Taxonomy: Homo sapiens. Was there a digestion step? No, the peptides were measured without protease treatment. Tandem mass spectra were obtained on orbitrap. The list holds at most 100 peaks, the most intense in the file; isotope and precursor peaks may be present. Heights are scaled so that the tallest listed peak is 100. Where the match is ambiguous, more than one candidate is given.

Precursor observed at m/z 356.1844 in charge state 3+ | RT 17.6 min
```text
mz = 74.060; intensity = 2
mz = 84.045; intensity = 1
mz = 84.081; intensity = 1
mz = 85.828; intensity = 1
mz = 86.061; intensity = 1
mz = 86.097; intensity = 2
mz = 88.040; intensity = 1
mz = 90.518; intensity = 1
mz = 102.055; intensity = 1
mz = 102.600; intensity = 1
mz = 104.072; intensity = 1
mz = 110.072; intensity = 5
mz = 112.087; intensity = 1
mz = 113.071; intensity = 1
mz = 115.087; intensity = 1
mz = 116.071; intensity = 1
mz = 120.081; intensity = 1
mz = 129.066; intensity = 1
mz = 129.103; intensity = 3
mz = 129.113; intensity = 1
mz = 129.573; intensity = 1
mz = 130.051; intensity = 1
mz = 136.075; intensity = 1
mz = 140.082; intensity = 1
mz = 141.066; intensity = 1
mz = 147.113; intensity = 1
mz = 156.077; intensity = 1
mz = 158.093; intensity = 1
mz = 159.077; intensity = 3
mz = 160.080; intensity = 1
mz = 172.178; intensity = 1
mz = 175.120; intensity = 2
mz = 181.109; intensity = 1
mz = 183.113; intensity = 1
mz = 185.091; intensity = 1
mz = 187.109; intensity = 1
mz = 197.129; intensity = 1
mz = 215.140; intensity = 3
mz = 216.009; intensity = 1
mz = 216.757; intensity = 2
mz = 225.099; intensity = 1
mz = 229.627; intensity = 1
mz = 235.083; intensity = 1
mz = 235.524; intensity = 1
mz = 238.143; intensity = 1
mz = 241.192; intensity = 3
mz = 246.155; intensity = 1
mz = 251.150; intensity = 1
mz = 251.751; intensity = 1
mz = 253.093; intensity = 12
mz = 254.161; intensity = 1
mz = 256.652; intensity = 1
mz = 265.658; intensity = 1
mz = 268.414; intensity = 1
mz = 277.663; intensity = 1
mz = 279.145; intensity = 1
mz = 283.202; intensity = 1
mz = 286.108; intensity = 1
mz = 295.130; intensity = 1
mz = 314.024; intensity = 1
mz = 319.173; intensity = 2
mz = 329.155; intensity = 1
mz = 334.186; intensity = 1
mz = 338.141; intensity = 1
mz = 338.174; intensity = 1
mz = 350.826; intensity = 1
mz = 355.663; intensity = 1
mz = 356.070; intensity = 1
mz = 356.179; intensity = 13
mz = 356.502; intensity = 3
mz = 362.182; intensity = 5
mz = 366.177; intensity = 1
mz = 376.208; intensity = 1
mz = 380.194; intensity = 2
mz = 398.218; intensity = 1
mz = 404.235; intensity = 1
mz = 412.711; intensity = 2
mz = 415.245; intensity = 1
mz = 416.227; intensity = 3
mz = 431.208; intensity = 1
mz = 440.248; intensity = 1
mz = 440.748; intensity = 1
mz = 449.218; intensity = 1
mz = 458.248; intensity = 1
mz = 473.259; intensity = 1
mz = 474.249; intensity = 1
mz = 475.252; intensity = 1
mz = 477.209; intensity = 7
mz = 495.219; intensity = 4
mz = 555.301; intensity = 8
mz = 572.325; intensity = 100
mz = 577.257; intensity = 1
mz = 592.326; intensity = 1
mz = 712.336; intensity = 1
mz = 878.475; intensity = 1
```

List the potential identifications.
EIHDPRSGR, probability 98%

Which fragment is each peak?
E-H2O immonium	84.05
L/I immonium	86.10
D immonium	88.04
a1+	102.06
H immonium	110.07
R-NH3 immonium	112.09
R immonium	129.11
y1-NH3+	158.09
y1+	175.12
a2+	215.14
HD-CO internal	225.10
y4-NH3++	229.63
y4++	238.14
IH internal	251.15
HD internal	253.09
PR internal	254.16
y5-H2O++	277.66
y3+	319.17
b3-H2O+	362.18
b6-NH3++	366.18
b3+	380.19
PRSG internal	398.22
y7++	412.71
y4-NH3+	458.25
b4-H2O+	477.21
b4+	495.22
y5-NH3+	555.30
y5+	572.33

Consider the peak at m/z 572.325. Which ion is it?
That's y5+ at m/z 572.325, in other words the last 5 residues (PRSGR), charge 1+.

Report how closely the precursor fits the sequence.
Against the calculated m/z of 356.1845, the error is -0.2 ppm.